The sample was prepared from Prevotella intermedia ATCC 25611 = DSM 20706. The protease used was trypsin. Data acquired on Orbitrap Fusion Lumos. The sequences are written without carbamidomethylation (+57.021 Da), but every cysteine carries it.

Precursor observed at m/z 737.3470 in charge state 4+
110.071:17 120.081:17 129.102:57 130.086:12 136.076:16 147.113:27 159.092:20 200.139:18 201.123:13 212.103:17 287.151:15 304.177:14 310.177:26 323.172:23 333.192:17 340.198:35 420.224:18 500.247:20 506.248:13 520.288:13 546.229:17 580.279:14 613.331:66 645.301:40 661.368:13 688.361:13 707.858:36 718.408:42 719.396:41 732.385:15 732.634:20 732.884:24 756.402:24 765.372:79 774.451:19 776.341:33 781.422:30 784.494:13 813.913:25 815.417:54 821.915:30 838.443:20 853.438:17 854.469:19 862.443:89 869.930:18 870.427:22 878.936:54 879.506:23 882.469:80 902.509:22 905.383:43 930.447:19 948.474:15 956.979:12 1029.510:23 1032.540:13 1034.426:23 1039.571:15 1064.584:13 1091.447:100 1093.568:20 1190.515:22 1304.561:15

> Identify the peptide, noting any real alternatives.
1. FRPEDMEEGVNIN(+0.98)GNTIVDHRPDYK: 98%

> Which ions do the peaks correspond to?
H immonium 110.07, F immonium 120.08, y1-H2O 129.10, y1-NH3 130.09, Y immonium 136.08, y1 147.11, b2-NH3 287.15, b2 304.18, y2 310.18, int. DHRP 506.25, b9²⁺ 546.23, b5 645.30, y12²⁺ 707.86, y13²⁺ 765.37, b6 776.34, y6 815.42, y14²⁺ 821.92, y15-H2O²⁺ 869.93, y15-NH3²⁺ 870.43, y15²⁺ 878.94, b7 905.38, y7 930.45, y17-NH3²⁺ 948.47, y17²⁺ 956.98, y8 1029.51, b8 1034.43, b9 1091.45, b10 1190.52, b11 1304.56

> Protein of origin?
DUF4834 domain-containing protein (CTI18_05490, A0A2G8IBD3), residues 36 to 60; number of other genes with the same peptide: 9.

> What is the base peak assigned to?
The annotation at m/z 1091.447 is b9, which stands for the first 9 residues (FRPEDMEEG), charge 1+.

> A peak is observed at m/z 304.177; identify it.
You are looking at b2 at m/z 304.177, which corresponds to the first 2 residues (FR), charge 1+.